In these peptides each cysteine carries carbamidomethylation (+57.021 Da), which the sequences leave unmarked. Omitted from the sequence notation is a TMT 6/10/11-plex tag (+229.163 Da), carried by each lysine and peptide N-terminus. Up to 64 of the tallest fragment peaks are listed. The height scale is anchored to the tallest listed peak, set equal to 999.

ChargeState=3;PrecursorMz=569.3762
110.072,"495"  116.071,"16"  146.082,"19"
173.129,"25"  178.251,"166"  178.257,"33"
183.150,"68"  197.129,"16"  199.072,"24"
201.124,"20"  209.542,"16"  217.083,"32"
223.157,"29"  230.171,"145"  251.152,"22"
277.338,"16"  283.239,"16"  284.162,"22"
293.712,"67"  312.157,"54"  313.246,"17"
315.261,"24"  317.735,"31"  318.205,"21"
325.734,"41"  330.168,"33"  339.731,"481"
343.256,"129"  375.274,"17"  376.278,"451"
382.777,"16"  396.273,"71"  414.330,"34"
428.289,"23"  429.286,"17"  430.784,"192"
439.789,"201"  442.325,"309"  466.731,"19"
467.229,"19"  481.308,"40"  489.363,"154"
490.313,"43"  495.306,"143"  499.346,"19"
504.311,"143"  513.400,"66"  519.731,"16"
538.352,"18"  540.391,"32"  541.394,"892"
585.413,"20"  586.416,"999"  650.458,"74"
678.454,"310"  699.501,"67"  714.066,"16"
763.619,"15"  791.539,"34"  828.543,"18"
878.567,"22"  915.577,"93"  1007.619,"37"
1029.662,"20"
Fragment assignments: y1 +K = 376.278, y2 +I = 489.363, y3 +P = 586.416, y3^2+ = 293.712, y4 +I = 699.501, y5 +E = 828.543, y6 +S = 915.577, b1 +L = 343.256, b2 +V = 442.325, b3 +V = 541.394, b4 +H = 678.454, b4^2+ = 339.731, b5 +I = 791.539, b5^2+ = 396.273, b6 +S = 878.567, b6^2+ = 439.789, b7 +E = 1007.619, b7^2+ = 504.311, b6-H2O^2+ = 430.784, b7-H2O^2+ = 495.306, a1 = 315.261, a2 = 414.330, a3 = 513.400, a4 = 650.458, int. IS-CO = 173.129, int. SE-H2O = 199.072, int. IS = 201.124, int. SE = 217.083, int. HI-CO = 223.157, int. HI = 251.152, int. ISE-H2O = 312.157, int. ISE = 330.168, int. HISE = 467.229, H immonium = 110.072, intact tag = 230.171
Candidates, best first:
1. LVVHISEIPIK (confidence 99%)
Modifications: only the fixed ones; Molecular formula: C75[13C]8H142N16[15N]2O19; Error: +9.4 ppm; Bonds covered: 10 of 10; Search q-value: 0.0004; Species: Desulfitobacterium hafniense

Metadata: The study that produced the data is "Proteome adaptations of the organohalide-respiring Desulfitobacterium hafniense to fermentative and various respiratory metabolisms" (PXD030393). Source organism: Desulfitobacterium hafniense DCB-2. Recorded for this sample: strain: DCB-2; material: cells; extract: OFF-Gel peptide fraction; fraction: 09. Proteins were digested with trypsin. Instrument: Orbitrap Fusion Lumos (fragmentation by HCD).